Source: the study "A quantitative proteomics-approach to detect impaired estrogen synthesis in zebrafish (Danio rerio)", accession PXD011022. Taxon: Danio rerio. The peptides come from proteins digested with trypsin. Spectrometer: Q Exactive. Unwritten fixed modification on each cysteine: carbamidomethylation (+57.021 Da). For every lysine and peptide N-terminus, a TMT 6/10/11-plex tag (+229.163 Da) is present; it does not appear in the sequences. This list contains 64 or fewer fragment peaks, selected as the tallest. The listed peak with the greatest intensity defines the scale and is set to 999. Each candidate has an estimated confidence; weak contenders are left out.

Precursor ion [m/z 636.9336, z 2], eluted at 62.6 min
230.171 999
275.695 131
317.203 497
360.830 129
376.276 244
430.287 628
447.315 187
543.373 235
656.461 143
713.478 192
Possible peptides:
1. SLILGIAK | near certain
Theoretical neutral mass: 1271.8583 Da
Precursor error: -4.4 ppm
Explained intensity: 92%
Bonds covered: 7 of 7
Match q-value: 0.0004
From protein: Troponin I type 2B (skeletal, fast), Tandem duplicate 2 (tnni2b.2, Q6DHP2)
Protein positions: 16-23
Protein's organism: Danio rerio
Measured neutral mass: 1271.853 Da
Stretches of unproven order: none
Ions assigned:
* 230.171 = whole tag
* 317.203 = b1
* 376.276 = y1
* 430.287 = b2
* 447.315 = y2
* 543.373 = b3
* 656.461 = b4
* 713.478 = b5